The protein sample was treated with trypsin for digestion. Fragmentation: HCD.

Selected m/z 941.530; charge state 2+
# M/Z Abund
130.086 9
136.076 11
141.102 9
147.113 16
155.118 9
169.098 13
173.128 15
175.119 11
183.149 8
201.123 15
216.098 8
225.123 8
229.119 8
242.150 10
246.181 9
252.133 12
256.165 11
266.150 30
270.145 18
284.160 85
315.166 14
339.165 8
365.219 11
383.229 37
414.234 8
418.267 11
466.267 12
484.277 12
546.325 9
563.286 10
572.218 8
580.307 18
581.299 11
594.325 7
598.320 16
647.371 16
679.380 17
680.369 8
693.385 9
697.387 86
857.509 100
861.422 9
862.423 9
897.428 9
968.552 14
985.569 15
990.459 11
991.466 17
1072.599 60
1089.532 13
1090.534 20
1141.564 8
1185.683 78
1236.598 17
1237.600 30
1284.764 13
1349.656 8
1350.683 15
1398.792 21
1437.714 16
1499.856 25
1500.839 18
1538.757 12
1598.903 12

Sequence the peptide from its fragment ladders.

The neutral mass calculated from the precursor m/z 941.530 and charge 2+ is 1881.045 Da.

The y ions, taken from the C-terminus, build up from water plus a proton (19.018):
y1 147.113: +128.095 = K
y2 246.181: +99.068 = V
y4 418.267: +172.086 = a mass that would fit A + T
y5 546.325: +128.058 = Q
y6 647.371: +101.046 = T
y8 857.509: +210.138 = a mass that would fit L/I + P
y9 985.569: +128.060 = Q
y10 1072.599: +87.030 = S
y11 1185.683: +113.084 = L/I
y13 1398.792: +213.109 = a mass that would fit G + R, or N + V
y15 1598.903: +200.111 = a mass that would fit L/I + S, or T + V
Mass difference, last y ion to MH+: 283.15 = a mass that would fit P + W

b ladder as read from the N-terminus, with a proton (1.007) as the base:
b? 284.160: +283.153 = a gap of unknown composition
b? 383.229: +99.069 = V
b? 484.277: +101.048 = T
b? 598.320: +114.043 = N
b? 697.387: +99.067 = V

Putting the steps together: <gap 283.153>VTNVLSQ<gap 210.138>TQ<gap 172.086>VK. This is not a full sequence. Any L could be I.

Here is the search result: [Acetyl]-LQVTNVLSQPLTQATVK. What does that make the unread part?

- [Acetyl]-LQ: calculated 283.153, observed 283.153
- PL: calculated 210.137, observed 210.138
- AT: calculated 172.085, observed 172.086
The peptide's calculated mass is 1881.057 Da.

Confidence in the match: 99%
Fragment annotation:
| m/z | ion |
|---|---|
| 147.11 | y1 |
| 246.18 | y2 |
| 418.27 | y4 |
| 546.33 | y5 |
| 647.37 | y6 |
| 857.51 | y8 |
| 985.57 | y9 |
| 1072.60 | y10 |
| 1185.68 | y11 |
| 1398.79 | y13 |
| 1598.90 | y15 |
| 284.16 | b2 |
| 383.23 | b3 |
| 484.28 | b4 |
| 598.32 | b5 |
| 697.39 | b6 |
| 130.09 | y1-NH3 |
| 266.15 | b2-H2O |
| 365.22 | b3-H2O |
| 466.27 | b4-H2O |
| 580.31 | b5-H2O |
| 679.38 | b6-H2O |
| 256.17 | a2 |
| 173.13 | int. VT-CO |
| 201.12 | int. VT |
| 216.10 | int. TN |
| 315.17 | int. VTN |
| 414.23 | int. VTNV |